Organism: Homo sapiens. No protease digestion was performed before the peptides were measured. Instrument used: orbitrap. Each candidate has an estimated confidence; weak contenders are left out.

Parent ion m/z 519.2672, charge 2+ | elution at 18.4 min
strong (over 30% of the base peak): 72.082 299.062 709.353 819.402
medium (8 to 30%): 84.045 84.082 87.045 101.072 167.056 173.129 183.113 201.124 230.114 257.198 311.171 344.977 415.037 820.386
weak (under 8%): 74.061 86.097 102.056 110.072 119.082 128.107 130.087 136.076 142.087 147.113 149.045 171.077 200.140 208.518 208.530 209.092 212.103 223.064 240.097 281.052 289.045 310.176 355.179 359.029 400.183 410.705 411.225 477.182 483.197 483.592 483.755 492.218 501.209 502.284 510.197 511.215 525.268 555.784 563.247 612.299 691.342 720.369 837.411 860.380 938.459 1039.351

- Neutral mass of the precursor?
  1036.520 Da, where the mass equals 2 times (m/z − 1.00728).

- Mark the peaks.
  - y1, 147.113
- y2, 310.176
- y3, 411.225
- y4, 525.268
- y5, 612.299
- y6, 709.353
- y6^2, 355.179
- y7, 837.411
- y8, 938.459
- b2, 201.124
- y1-17, 130.087
- y6-18, 691.342
- y7-18, 819.402
- y7-17, 820.386
- b2-18, 183.113
- b3-18, 311.171
- a2, 173.129
- int TQ-18, 212.103
- int TQ, 230.114
- int PSNT, 400.183
- int PSNTY, 563.247
- V immonium, 72.082
- T immonium, 74.061
- Q-17 immonium, 84.045
- K-17 immonium, 84.082
- Q immonium, 101.072
- Y immonium, 136.076

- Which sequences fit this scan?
  VTQPSNTYK
Posterior probability: 99%